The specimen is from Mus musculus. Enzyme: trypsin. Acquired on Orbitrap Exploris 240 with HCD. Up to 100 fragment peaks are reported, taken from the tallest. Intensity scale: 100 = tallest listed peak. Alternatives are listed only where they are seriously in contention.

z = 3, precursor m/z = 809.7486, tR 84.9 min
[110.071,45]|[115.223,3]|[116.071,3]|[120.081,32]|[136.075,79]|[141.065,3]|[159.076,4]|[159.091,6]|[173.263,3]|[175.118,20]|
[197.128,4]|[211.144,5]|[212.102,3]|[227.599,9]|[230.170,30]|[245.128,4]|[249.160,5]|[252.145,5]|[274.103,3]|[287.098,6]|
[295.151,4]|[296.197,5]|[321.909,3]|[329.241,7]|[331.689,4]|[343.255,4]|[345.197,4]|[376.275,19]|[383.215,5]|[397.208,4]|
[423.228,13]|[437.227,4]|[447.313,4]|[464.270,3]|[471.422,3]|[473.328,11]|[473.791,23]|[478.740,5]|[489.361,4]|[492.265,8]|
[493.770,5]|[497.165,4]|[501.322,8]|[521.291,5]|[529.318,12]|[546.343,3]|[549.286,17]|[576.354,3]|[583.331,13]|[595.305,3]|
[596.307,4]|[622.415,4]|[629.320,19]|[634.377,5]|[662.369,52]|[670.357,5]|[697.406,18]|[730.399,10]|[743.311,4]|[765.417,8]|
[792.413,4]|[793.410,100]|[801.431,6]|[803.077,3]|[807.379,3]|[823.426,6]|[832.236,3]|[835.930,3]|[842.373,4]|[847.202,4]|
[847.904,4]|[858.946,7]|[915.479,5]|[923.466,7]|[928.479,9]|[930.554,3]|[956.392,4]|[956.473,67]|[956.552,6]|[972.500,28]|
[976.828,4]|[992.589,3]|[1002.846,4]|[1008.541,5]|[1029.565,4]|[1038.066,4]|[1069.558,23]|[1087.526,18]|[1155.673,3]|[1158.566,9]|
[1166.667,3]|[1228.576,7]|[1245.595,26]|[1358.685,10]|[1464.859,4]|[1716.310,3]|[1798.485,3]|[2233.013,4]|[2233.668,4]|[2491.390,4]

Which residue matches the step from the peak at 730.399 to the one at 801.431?
Delta = 71.032; match: alanine (A) (residue mass 71.037).

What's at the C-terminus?
R, arginine.

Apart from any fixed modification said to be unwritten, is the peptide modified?
The answer is yes: a TMT 6/10/11-plex tag on the N-terminus.

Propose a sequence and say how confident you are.
(tmt)-DGFLMYLLSADGNAFSLAHR
ID confidence: 98%
Could also be: none

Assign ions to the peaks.
175.12 y1+, 383.22 y3+, 583.33 y5+, 730.40 y6+, 801.43 y7+, 915.48 y8+, 972.50 y9+, 1087.53 y10+, 1158.57 y11+, 1245.60 y12+, 1358.69 y13+, 345.20 b1+, 549.29 b3+, 662.37 b4+, 793.41 b5+, 956.47 b6+, 1069.56 b7+, 295.15 y2-NH3+, 1228.58 y12-NH3+, 521.29 a3+, 634.38 a4+, 765.42 a5+, 928.48 a6+, 141.07 SA-H2O internal, 159.08 SA internal, 274.10 SAD internal, 287.10 DGN internal, 110.07 imm H, 120.08 imm F, 136.08 imm Y, 230.17 cleaved tag